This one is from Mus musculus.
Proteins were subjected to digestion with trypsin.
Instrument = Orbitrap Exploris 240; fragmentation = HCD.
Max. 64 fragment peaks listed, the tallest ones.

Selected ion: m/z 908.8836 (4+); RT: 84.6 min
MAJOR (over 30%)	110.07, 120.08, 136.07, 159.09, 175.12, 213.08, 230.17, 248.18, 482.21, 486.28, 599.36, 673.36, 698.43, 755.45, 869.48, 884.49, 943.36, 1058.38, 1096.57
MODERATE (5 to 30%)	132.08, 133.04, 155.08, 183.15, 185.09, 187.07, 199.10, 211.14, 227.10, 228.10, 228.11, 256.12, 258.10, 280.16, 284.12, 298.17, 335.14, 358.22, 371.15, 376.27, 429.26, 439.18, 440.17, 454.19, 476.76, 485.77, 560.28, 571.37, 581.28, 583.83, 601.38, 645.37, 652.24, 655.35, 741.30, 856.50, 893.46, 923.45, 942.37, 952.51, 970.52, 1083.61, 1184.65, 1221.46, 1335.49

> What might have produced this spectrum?
#1 [TMT6plex]-QAGLVGEPDPEGSSPGTSESWNYDSN[Deamidated]C[Carbamidomethyl]VFC[Carbamidomethyl]R (0.95)

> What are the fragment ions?
120.08: Imm-F
133.04: Imm-C(cam)
136.07: Imm-Y
155.08: PG internal
159.09: Imm-W
175.12: y1
185.09: SP internal
187.07: GE internal
199.10: EP-CO internal
213.08: PD internal
227.10: EP internal
230.17: cleaved tag
256.12: PGT internal
284.12: GEP internal
335.14: y2
358.22: b1
371.15: PEGS internal
429.26: b2
439.18: EPDP internal
482.21: y3
486.28: b3
571.37: a4
581.28: y4
599.36: b4
698.43: b5
741.30: y5
755.45: b6
856.50: a7
884.49: b7
943.36: y7
1058.38: y8
1096.57: b9
1221.46: y9
1335.49: y10

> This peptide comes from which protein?
Adenosine 5'-monophosphoramidase HINT3 (Hint3, Q9CPS6), residues 5 to 35.